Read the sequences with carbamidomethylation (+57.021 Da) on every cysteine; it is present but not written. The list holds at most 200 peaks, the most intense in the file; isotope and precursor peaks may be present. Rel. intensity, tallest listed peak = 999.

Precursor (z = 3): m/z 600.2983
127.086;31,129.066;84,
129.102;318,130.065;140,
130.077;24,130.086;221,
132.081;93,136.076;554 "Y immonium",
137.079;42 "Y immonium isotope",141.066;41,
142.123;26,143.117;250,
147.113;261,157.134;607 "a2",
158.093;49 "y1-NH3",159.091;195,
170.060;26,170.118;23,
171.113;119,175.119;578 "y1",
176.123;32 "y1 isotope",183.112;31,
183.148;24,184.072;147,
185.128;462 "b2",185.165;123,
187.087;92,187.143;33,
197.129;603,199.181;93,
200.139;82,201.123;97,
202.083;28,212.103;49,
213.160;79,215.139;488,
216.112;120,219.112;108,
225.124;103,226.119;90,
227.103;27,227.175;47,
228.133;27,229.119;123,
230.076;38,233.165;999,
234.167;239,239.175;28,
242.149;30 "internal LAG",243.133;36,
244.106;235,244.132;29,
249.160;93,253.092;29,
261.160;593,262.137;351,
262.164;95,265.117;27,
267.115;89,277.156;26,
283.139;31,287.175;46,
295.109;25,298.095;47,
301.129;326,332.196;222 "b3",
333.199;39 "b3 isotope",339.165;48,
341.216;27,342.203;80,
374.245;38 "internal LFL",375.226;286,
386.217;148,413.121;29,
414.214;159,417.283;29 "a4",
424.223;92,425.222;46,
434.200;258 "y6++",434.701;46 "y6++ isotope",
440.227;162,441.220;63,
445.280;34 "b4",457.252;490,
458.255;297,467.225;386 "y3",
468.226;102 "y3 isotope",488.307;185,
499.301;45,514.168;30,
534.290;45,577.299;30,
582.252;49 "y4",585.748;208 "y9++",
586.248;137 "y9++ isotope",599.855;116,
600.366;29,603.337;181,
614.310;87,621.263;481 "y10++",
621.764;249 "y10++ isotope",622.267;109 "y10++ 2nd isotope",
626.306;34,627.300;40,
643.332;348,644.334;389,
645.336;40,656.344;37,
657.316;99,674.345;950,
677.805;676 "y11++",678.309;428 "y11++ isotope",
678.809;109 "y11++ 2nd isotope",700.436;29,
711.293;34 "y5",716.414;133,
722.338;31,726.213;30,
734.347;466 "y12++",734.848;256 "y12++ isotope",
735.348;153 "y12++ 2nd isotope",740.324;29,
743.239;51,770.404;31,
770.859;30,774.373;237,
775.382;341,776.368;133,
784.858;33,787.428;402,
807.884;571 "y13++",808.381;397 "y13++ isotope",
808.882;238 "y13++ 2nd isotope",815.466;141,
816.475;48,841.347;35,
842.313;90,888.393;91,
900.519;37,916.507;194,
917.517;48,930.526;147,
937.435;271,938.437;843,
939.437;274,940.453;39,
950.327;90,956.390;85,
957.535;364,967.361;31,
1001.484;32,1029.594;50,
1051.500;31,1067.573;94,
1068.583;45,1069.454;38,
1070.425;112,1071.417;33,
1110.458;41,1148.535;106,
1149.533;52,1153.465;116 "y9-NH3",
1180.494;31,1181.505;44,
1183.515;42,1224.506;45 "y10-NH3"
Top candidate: ALFLLAGMDREDYER (0.99)
Mods: none; Calculated monoisotopic mass: 1797.8720 Da; Intensity explained: 32%; From protein: SAM-dependent MTase RsmB/NOP-type domain-containing protein (DPMN_162895, A0A9D4EQ76); Location: 566-580; Organism: Dreissena polymorpha; Observed mass: 1797.873 Da

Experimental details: Species of origin: Dreissena polymorpha. The digestion used trypsin. Data were collected on Q Exactive.